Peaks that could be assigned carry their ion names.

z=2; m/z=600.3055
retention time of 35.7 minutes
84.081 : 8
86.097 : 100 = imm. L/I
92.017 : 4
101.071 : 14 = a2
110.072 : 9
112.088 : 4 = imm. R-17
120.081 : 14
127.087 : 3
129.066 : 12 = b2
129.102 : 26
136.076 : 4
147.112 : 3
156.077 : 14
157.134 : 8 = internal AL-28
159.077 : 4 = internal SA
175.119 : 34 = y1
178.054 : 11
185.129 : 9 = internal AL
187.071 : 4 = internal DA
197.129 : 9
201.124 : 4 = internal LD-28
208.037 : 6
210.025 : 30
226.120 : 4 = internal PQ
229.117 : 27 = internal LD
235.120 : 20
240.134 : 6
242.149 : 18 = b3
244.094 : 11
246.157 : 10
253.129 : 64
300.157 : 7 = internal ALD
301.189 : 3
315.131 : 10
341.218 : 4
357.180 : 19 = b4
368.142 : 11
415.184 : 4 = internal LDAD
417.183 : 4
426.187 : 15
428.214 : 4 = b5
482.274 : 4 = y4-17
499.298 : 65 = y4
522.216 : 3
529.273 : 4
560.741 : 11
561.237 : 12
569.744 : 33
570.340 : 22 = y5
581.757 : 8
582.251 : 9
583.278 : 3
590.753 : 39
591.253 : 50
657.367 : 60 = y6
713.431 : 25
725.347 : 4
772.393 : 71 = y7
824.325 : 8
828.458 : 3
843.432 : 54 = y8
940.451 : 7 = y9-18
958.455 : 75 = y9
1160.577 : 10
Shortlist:
* GALDADSAPQVR, probability 0.99
PTMs: none
Intensity explained: 55%
Backbone bonds with an ion: 8 of 11
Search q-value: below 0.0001
Source protein: Anti-sigma factor (RAM_16655, A0A9R0U8J1)
Position in protein: 42-53
Organism: Amycolatopsis mediterranei
Neutral mass: 1198.596 Da

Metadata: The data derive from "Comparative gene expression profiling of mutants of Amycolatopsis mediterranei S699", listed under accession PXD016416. Sampled organism(s): Amycolatopsis mediterranei S699. Conditions of this sample: material: cells. Proteins were digested with trypsin. Measured on Q Exactive.